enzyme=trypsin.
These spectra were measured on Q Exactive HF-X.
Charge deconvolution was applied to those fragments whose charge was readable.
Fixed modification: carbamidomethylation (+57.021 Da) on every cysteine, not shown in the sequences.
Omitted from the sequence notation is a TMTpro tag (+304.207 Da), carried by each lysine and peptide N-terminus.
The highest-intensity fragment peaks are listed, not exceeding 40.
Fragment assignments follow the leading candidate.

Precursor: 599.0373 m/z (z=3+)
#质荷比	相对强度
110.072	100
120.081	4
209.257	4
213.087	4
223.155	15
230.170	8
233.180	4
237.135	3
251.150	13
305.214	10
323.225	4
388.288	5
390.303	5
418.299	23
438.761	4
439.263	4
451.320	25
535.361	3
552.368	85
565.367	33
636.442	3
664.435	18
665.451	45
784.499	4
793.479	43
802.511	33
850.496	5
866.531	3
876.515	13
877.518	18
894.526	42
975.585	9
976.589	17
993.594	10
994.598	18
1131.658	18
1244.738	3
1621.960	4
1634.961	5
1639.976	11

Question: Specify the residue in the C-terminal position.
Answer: It is lysine (K).

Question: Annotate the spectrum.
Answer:
- 451.320: y1 +K
- 552.368: y2 +T
- 665.451: y3 +I
- 802.511: y4 +H
- 418.299: b1 +L
- 565.367: b2 +F
- 664.435: b3 +V
- 793.479: b4 +E
- 894.526: b5 +T
- 993.594: b6 +V
- 784.499: y4-H2O
- 876.515: b5-H2O
- 975.585: b6-H2O
- 390.303: a1
- 636.442: a3
- 866.531: a5
- 223.155: int. HI-CO
- 237.135: int. VH
- 251.150: int. HI
- 110.072: Imm-H
- 120.081: Imm-F
- 305.214: intact tag

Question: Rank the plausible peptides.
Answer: LFVETVHITK
Assignment confidence: firm, 99%

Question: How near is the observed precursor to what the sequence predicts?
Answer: The deviation from the calculated m/z of 599.0373 is 0.0 ppm.

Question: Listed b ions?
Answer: b1, b2, b3, b4, b5 and b6.

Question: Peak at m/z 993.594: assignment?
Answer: It is b6 at m/z 993.594: the first 6 residues (LFVETV), charge 1+.

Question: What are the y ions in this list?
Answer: y1, y2, y3 and y4.